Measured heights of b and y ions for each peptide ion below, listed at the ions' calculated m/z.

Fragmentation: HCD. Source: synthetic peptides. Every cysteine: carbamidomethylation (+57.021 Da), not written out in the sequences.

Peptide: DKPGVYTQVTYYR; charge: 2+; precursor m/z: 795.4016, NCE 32
175.119 8 y1
244.129 10 b2
338.182 5 y2
341.182 2 b3
497.272 4 b5
501.246 9 y3
602.293 17 y4
660.335 2 b6
673.841 100 y11²⁺
701.362 16 y5
737.888 14 y12²⁺
829.420 23 y6
930.468 47 y7
988.510 1 b9
1093.531 82 y8
1192.600 15 y9
1249.621 39 y10
1346.674 88 y11

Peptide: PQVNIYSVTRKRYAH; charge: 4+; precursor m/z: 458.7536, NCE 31
156.077 16 y1
226.119 24 b2
325.187 13 b3
373.212 3 y9³⁺
427.567 7 y10³⁺
439.230 36 b4
465.261 2 y11³⁺
466.265 3 y7²⁺
503.276 1 y12³⁺
515.799 9 y8²⁺
536.299 4 y13³⁺
552.314 21 b5
559.315 100 y9²⁺
640.847 57 y10²⁺
674.373 1 y5
697.389 9 y11²⁺
754.410 12 y12²⁺
803.944 1 y13²⁺

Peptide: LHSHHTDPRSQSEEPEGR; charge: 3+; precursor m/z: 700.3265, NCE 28
232.140 2 y2
251.150 2 b2
612.300 1 b5
636.302 100 y11²⁺
812.869 3 y14²⁺
828.375 34 b7
881.399 2 y15²⁺
924.915 4 y16²⁺
925.427 4 b8

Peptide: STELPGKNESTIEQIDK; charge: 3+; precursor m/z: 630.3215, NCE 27
147.113 3 y1
189.087 14 b2
262.140 5 y2
318.130 25 b3
373.208 2 y6²⁺
375.224 2 y3
431.214 8 b4
478.738 1 b9²⁺
503.282 3 y4
632.325 11 y5
652.838 2 y11²⁺
681.349 4 y12²⁺
729.875 100 y13²⁺
745.409 7 y6
786.417 15 y14²⁺
827.426 2 b8
846.457 7 y7
850.939 14 y15²⁺
933.489 6 y8
956.468 2 b9
1062.531 1 y9
1144.548 1 b11
1176.574 3 y10

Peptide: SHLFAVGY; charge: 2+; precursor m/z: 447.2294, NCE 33
182.081 100 y1
225.098 48 b2
239.103 68 y2
338.182 54 b3
485.251 28 b4
556.277 56 y5
655.356 11 b6
712.378 5 b7

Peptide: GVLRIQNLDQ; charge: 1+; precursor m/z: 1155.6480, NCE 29
270.181 1 b3
426.282 7 b4
539.366 3 b5
617.289 2 y5
667.425 3 b6
730.373 2 y6
781.468 3 b7
894.552 5 b8
1009.579 100 b9

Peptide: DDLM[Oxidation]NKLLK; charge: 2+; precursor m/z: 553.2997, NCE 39
147.113 100 y1
231.061 32 b2
260.197 36 y2
344.145 22 b3
373.281 17 y3
381.731 7 y6²⁺
438.273 9 y7²⁺
491.181 8 b4
501.376 11 y4
605.224 4 b5
615.419 20 y5
733.319 4 b6
762.454 19 y6
846.403 11 b7
875.538 5 y7

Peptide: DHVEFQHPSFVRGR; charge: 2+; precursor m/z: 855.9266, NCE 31
175.119 4 y1
232.140 5 y2
253.093 14 b2
352.162 9 b3
481.204 9 b4
615.828 9 y10²⁺
628.273 4 b5
680.349 4 y11²⁺
729.884 6 y12²⁺
756.331 7 b6
798.413 100 y13²⁺
818.463 12 y7
893.390 6 b7
955.522 4 y8
1083.581 2 y9
1230.649 2 y10

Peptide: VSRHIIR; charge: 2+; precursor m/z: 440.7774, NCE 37
175.119 100 y1
187.108 1 b2
269.677 17 y4²⁺
288.203 14 y2
297.180 3 b5²⁺
343.209 21 b3
347.727 7 y5²⁺
391.243 6 y6²⁺
401.287 18 y3
480.268 31 b4
538.346 47 y4
593.352 34 b5
706.436 11 b6

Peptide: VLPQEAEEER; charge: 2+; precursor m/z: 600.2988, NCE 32
175.119 7 y1
213.160 6 b2
304.162 6 y2
433.204 5 y3
445.696 2 y7²⁺
494.223 100 y8²⁺
550.765 5 y9²⁺
562.247 4 y4
633.284 15 y5
762.326 34 y6
890.385 16 y7
987.438 42 y8

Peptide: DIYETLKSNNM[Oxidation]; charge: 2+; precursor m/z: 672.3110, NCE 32
166.053 30 y1
229.118 83 b2
280.096 24 y2
392.182 30 b3
481.171 17 y4
521.224 10 b4
609.266 71 y5
622.272 10 b5
722.350 47 y6
735.356 4 b6
823.398 100 y7
950.483 12 b8
952.440 55 y8
1115.504 36 y9
1178.569 4 b10